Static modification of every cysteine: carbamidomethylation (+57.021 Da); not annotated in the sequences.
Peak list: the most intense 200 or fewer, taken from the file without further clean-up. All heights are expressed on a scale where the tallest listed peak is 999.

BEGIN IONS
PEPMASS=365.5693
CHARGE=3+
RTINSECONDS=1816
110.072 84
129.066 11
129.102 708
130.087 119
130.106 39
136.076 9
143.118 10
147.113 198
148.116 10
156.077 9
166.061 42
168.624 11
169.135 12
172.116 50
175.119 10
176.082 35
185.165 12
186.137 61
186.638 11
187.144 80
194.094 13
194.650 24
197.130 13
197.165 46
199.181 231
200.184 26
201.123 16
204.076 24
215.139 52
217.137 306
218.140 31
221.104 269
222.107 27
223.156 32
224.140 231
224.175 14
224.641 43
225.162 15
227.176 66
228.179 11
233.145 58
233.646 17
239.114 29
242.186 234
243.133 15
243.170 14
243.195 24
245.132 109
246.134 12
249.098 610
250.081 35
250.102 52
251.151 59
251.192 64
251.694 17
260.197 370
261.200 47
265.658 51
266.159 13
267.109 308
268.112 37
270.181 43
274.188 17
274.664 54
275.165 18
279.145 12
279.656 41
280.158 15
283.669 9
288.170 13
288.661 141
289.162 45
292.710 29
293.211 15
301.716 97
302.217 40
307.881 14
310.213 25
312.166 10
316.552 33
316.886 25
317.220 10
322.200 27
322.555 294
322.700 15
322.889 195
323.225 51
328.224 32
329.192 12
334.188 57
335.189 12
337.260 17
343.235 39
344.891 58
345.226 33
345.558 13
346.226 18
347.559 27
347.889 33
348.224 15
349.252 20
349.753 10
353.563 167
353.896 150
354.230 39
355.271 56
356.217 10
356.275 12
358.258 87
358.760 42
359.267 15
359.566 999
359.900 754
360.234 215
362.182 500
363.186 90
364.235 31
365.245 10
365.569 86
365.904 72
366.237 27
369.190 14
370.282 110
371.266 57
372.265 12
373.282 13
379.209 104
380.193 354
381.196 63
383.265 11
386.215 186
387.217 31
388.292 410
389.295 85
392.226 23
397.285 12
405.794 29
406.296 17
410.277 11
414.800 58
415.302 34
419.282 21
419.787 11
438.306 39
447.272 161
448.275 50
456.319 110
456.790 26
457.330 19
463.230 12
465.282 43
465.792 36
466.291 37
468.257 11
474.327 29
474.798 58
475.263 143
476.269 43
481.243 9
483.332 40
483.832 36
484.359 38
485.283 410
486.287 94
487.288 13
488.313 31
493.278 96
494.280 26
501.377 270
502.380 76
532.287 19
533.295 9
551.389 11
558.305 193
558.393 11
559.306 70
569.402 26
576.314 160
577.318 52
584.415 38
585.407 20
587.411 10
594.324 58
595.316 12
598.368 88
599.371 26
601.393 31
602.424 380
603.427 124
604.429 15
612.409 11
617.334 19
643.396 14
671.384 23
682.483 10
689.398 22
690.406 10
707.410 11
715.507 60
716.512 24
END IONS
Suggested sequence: EHLITLKLK
Confidence in the match: almost certain, 99%
Modifications: none
Formula: C51H91N13O13
Calculated monoisotopic mass: 1093.6859 Da
Mass error: +0.1 ppm
Share of listed intensity explained: 70%
Backbone bonds with an ion: 8 of 8
Residues the ladder does not order: none
Assigned peaks: y1 at 147.113; y2 at 260.197; y3 at 388.292; y3++ at 194.650; y4 at 501.377; y4++ at 251.192; y5 at 602.424; y5++ at 301.716; y6 at 715.507; y6++ at 358.258; y7++ at 414.800; y8++ at 483.332; y8+++ at 322.555; b2 at 267.109; b3 at 380.193; b4 at 493.278; b5 at 594.324; b6 at 707.410; b8++ at 474.798; y1-H2O at 129.102; y1-NH3 at 130.087; y2-H2O at 242.186; y2-NH3 at 243.170; y3-H2O at 370.282; y3-NH3 at 371.266; y3-NH3++ at 186.137; y5-H2O at 584.415; y5-H2O++ at 292.710; y6-H2O++ at 349.252; y7-H2O++ at 405.794; y8-H2O++ at 474.327; b2-H2O at 249.098; b3-H2O at 362.182; b4-H2O at 475.263; b5-H2O at 576.314; b5-H2O++ at 288.661; b6-H2O at 689.398; b8-H2O++ at 465.792; a2 at 239.114; a4 at 465.282; precursor-H2O+++ at 359.566; precursor+++ at 365.569; int IT-CO at 187.144; int IT-H2O at 197.130; int LI-CO at 199.181; int IT at 215.139; int HL-CO at 223.156; int LI at 227.176; int HL at 251.151; int LIT-H2O at 310.213; int LIT at 328.224; int TLK at 343.235; int LKL at 355.271; int HLI at 364.235; int ITLK at 456.319; Imm-H at 110.072; y1-H2O isotope at 130.106; y1 isotope at 148.116; y3-NH3++ isotope at 186.638; int LI-CO isotope at 200.184; int LI isotope at 228.179; b2-H2O isotope at 250.102; y4++ isotope at 251.694; y2 isotope at 261.200; b2 isotope at 268.112; b5-H2O++ isotope at 289.162; y5-H2O++ isotope at 293.211; y5++ isotope at 302.217; y8+++ isotope at 322.889; y8+++ 2nd isotope at 323.225; y6-H2O++ isotope at 349.753; int LKL isotope at 356.275; y6++ isotope at 358.760; precursor-H2O+++ isotope at 359.900; precursor-H2O+++ 2nd isotope at 360.234; b3-H2O isotope at 363.186; precursor+++ isotope at 365.904; precursor+++ 2nd isotope at 366.237; b3 isotope at 381.196; y3 isotope at 389.295; y7-H2O++ isotope at 406.296; y7++ isotope at 415.302; b8-H2O++ isotope at 466.291; b4-H2O isotope at 476.269; y8++ isotope at 483.832; b4 isotope at 494.280; y4 isotope at 502.380; b5-H2O isotope at 577.318; y5 isotope at 603.427; y5 2nd isotope at 604.429; b6-H2O isotope at 690.406; y6 isotope at 716.512

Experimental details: Recorded for this sample: run type: standard. Fragmentation method: HCD. No biological sample was used; the peptides were synthesised.